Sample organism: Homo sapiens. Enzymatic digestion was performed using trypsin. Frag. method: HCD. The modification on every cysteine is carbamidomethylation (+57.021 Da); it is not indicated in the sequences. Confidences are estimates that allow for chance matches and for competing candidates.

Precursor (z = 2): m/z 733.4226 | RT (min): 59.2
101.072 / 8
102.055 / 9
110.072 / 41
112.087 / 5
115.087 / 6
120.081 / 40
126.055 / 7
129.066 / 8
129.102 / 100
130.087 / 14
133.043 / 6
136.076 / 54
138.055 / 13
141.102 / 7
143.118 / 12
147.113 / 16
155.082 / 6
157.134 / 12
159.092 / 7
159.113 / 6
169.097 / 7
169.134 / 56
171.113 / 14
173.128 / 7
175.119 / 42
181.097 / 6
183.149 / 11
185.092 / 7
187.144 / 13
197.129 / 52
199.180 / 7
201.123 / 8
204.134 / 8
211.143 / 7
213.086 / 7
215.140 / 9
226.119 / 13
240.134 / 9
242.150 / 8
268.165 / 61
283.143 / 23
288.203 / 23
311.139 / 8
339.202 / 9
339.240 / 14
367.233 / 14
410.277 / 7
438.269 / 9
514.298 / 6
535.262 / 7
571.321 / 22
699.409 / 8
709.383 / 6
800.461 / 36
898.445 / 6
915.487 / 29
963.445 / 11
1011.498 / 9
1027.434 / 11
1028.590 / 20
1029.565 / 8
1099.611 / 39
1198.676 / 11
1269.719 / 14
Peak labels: {"y1 +R": 175.119, "y2 +I": 288.203, "y4 +PE": 514.298, "y5 +G": 571.321, "y6 +K": 699.409, "y7 +T": 800.461, "y8 +D": 915.487, "y10 +AL": 1099.611, "y11 +V": 1198.676, "y12 +A": 1269.719, "b2 +PV": 197.129, "b3 +A": 268.165, "b4 +V": 367.233, "b5 +A": 438.269, "a2": 169.134, "a4": 339.240, "a5": 410.277, "int VA-CO": 143.118, "int GP": 155.082, "int VA": 171.113, "int AVA": 242.150, "imm. E": 102.055, "imm. R-NH3": 112.087}
Plausible peptides:
  PVAVALDTKGPEIR	0.99
Formula: C65H112N18O20; Calculated monoisotopic mass: 1464.8300 Da; Explained intensity: 46%; Backbone bonds with an ion: 11 of 13; Source protein: Pyruvate kinase PKM (PKM, P14618); Protein positions: 107-120; Species: Homo sapiens; Measured neutral mass: 1464.831 Da